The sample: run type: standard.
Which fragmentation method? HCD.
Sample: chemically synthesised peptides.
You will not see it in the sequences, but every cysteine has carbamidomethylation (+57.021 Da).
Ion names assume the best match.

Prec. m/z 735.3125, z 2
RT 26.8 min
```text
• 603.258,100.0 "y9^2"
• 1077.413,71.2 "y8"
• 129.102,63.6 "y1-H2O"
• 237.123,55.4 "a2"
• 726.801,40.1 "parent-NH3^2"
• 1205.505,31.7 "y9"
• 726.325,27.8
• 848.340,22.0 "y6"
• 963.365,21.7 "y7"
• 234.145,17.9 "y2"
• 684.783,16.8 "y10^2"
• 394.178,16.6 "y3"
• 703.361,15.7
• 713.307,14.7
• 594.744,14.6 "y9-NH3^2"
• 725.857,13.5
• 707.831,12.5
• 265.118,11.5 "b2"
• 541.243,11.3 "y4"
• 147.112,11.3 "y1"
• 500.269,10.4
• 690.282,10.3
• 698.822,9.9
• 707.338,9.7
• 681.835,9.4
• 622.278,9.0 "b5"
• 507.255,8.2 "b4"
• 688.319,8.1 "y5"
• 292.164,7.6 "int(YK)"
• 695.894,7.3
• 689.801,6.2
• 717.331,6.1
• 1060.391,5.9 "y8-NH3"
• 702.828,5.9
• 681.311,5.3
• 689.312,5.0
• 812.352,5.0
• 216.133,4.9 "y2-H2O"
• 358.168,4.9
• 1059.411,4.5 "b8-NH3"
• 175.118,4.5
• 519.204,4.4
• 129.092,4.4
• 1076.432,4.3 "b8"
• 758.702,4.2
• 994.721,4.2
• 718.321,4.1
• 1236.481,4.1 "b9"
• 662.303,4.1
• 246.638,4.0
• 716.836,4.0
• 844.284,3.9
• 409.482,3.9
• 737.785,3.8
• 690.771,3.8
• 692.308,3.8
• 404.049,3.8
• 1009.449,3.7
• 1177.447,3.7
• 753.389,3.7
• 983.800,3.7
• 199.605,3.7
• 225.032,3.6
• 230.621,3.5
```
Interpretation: TYKNDCFFCSK
Certainty: 0.99
Could also be: none close
Mods: only the fixed ones
Chemical formula: C64H92N16O20S2
Precursor mass error: -0.7 ppm
Share of listed intensity explained: 68%
Backbone bonds with an ion: 10 of 10
Measured neutral mass: 1468.610 Da
Order not fixed by the main ion series: none